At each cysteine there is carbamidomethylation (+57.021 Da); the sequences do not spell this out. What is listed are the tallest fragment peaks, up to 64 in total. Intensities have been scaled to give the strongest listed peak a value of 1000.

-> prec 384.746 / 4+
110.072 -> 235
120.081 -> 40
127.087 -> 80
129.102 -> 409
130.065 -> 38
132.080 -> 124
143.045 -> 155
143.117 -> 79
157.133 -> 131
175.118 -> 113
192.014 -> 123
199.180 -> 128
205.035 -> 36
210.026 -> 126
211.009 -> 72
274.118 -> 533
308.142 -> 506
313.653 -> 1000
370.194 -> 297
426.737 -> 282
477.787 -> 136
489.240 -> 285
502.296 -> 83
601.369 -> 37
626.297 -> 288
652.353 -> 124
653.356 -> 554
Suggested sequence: LAGIKVPQKVDVIR 0.90
Modified residues: none
Chemical formula: C70H126N20O18
Share of listed intensity explained: 8%
Bonds covered: 4 of 13
From protein: NADH-quinone oxidoreductase subunit C/D (nuoC, Q88FH5)
Protein positions: 288-301
Organism: Pseudomonas putida
Interpreted peaks:
  157.133 a2
  175.118 y1
  477.787 y8(2+)
  502.296 y4
  601.369 y5

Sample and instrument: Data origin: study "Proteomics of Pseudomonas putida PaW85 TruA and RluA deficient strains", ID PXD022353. This sample is of Pseudomonas putida KT2440 origin. Sample conditions: strain: PaW85 (KT2440 isogenic); material: whole cells; genotype: wild type; medium: M9 glucose + casamino acids; time: mid-log phase. The peptides come from proteins digested with trypsin. The mass spectrometer was LTQ Orbitrap XL.